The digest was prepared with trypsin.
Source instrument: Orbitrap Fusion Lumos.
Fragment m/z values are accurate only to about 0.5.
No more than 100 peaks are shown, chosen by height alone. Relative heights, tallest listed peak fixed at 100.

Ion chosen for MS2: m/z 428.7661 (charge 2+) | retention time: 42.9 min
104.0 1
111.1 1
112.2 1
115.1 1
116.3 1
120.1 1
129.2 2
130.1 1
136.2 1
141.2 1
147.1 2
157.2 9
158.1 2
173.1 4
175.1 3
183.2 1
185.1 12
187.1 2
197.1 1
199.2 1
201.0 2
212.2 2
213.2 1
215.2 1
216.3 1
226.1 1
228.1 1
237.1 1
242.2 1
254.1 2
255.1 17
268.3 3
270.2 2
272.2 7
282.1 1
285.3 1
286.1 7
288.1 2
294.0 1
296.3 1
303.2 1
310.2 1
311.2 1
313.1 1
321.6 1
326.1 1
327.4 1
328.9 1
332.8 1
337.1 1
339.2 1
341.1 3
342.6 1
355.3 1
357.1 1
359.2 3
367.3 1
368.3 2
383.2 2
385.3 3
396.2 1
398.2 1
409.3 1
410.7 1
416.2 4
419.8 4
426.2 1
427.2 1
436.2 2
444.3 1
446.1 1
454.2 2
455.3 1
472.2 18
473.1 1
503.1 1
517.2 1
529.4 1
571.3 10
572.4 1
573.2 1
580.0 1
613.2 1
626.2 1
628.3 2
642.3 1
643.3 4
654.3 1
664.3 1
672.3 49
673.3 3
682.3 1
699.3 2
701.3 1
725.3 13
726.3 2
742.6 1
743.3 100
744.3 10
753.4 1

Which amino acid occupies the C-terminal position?
Arginine, R.

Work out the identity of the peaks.
y1 (175.1); y3 (359.2); y4 (472.2); y6 (672.3); y7 (743.3); b2 (185.1); b3 (272.2); b4 (385.3); y3-H2O (341.1); y7-H2O (725.3); b3-NH3 (255.1); a2 (157.2); prec-H2O²⁺ (419.8); y4 M+1 (473.1); y6 M+1 (673.3); y7-H2O M+1 (726.3); y7 M+1 (744.3)

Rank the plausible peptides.
IASLIPSR, probability 99%

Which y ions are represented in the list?
y1, y3, y4, y6 and y7.

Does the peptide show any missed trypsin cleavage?
None.

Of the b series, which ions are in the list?
b2, b3 and b4.

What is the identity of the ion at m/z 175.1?
The peak at m/z 175.1 is y1: the last residue (R), charge 1+.